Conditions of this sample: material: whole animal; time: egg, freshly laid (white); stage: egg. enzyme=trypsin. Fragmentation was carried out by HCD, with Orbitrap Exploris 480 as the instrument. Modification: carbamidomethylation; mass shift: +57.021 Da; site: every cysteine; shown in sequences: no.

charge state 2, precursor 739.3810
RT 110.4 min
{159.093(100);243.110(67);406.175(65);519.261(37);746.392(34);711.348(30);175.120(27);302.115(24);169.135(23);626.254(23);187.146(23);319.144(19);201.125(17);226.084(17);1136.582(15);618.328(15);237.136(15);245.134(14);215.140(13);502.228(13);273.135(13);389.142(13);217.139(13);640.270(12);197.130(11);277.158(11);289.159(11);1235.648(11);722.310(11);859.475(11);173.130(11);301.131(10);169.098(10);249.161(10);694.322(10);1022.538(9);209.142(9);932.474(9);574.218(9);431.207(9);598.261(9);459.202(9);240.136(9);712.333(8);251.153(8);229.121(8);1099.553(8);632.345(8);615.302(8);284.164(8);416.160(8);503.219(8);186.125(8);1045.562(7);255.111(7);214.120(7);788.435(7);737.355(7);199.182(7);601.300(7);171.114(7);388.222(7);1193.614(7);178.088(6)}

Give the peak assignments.
- 319.144: y2 +WN
- 1235.648: y11
- 243.110: b2 +NQ
- 406.175: b3 +Y
- 519.261: b4 +L
- 618.328: b5 +V
- 788.435: b7 +LG
- 301.131: y2-H2O
- 302.115: y2-NH3
- 416.160: y3-NH3
- 226.084: b2-NH3
- 502.228: b4-NH3
- 601.300: b5-NH3
- 171.114: internal LG
- 214.120: internal GVG
- 249.161: internal YL-CO
- 277.158: internal YL
- 459.202: internal GTNW
- 159.093: Imm-W

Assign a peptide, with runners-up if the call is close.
{"NQYLVLGVGTNWN": "99%"}

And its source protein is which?
Low molecular mass lipoprotein 3 (LP3, Q00802), residues 167 to 179 (not unique: other genes encoding it, 4).

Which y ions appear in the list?
y2 and y11.